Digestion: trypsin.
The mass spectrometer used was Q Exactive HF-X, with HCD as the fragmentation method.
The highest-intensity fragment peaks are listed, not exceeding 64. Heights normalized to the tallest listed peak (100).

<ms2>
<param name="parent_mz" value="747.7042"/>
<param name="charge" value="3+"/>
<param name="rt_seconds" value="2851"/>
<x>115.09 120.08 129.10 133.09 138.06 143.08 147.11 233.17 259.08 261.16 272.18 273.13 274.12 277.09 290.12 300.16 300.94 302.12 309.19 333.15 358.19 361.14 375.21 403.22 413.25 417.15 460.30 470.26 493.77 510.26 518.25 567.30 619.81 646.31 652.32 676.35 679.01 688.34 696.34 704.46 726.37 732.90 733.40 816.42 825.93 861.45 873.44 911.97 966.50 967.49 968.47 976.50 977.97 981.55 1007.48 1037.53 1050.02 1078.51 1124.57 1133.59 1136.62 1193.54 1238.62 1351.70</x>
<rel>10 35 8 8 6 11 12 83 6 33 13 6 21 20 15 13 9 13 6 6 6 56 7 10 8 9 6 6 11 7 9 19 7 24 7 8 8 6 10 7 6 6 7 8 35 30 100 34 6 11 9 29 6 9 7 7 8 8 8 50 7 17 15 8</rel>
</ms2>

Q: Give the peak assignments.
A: 147.11 is y1+ +K; 966.50 is y7+; 1037.53 is y8+ +A; 1124.57 is y9+ +S; 1238.62 is y10+ +N; 619.81 is y10++; 1351.70 is y11+ +I; 676.35 is y11++; 732.90 is y12++ +I; 825.93 is y14++ +GE; 861.45 is y15++ +A; 911.97 is y16++ +T; 976.50 is y17++ +E; 1050.02 is y18++ +M[+15.9949]; 143.08 is b2+ +AA; 290.12 is b3+ +M[+15.9949]; 129.10 is y1-H2O+; 967.49 is y17-H2O++; 115.09 is a2+; 726.37 is p-CH4SO+++; 300.16 is int. GEI; 413.25 is int. GEII; 733.40 is y12++ iso1

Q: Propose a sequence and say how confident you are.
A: {"AAM[+15.9949]ETAGEIINSAELERYEK": "99%"}